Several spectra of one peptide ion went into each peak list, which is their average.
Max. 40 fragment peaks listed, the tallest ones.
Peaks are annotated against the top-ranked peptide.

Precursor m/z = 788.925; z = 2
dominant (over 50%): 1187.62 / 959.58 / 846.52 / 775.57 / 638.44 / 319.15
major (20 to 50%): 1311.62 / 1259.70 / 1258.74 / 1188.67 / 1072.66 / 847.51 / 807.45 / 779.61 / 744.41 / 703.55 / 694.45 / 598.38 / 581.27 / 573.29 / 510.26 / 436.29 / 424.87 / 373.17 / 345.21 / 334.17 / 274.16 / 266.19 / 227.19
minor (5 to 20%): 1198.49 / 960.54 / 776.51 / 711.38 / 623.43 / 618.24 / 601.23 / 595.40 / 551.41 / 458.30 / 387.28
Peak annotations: 436.29 y4+, 551.41 y5+, 638.44 y6+, 775.57 y7+, 846.52 y8+, 959.58 y9+, 1072.66 y10+, 1187.62 y11+, 1258.74 y12+, 703.55 y13++, 319.15 b3+, 618.24 b6+, 1198.49 b12+, 373.17 b4-NH3+, 601.23 b6-NH3+, 776.51 y7+ iso1, 847.51 y8+ iso1, 960.54 y9+ iso1, 1188.67 y11+ iso1, 1259.70 y12+ iso1
Sequence: GNFADLLAHSDGL(+6.02)IK, probability 0.98
Source protein: Glutaredoxin 2 (grxB, P0AC59) | Residues: 131-145 | Residues the ladder does not order: G1-N2, L13-K15

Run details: Origin (species): Escherichia coli. Tandem mass spectra were obtained by HCD. MS2 resolution: low (0.5 m/z tolerance).